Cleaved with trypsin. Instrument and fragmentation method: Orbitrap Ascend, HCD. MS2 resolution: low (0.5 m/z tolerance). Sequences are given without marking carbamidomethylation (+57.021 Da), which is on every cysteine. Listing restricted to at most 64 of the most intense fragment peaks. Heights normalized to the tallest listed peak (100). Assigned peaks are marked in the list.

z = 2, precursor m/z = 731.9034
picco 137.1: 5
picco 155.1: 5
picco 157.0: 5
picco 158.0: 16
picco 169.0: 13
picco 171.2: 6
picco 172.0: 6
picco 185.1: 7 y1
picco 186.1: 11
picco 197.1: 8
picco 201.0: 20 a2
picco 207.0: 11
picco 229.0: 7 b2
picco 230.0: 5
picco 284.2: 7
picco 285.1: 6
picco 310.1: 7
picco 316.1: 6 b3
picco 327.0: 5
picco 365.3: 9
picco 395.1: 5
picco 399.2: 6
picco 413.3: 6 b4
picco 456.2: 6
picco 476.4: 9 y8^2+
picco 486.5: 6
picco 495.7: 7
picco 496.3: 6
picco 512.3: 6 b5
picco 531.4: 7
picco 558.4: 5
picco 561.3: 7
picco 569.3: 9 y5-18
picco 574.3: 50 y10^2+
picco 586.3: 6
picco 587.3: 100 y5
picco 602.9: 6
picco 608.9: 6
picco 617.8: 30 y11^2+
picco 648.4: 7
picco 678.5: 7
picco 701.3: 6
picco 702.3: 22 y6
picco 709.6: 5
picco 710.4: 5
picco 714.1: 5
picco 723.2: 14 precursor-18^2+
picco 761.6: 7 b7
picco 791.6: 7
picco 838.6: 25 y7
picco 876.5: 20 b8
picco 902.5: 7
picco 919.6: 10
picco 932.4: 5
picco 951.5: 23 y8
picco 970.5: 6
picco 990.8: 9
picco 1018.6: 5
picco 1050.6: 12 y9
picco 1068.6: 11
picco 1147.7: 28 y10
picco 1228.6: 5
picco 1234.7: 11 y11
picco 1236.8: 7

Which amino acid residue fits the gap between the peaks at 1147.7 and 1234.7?
The distance between the peaks is 87.0, which fits the residue mass of serine (S), 87.0.

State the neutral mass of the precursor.
1461.792 Da, where the mass equals 2 times (m/z − 1.00728).

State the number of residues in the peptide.
Its length is 13 residues.

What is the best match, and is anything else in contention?
#1 DISPVLK(+8)DPASFR(+10) (99%)

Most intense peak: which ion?
The m/z 587.3 peak is y5, meaning the last 5 residues (PASFR), charge 1+.

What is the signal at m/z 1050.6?
The identity of the m/z 1050.6 peak is y9: the last 9 residues (VLKDPASFR), charge 1+.

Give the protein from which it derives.
Adenine phosphoribosyltransferase (APRT, P07741), residues 28 to 40.

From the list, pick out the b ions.
b2, b3, b4, b5, b7 and b8.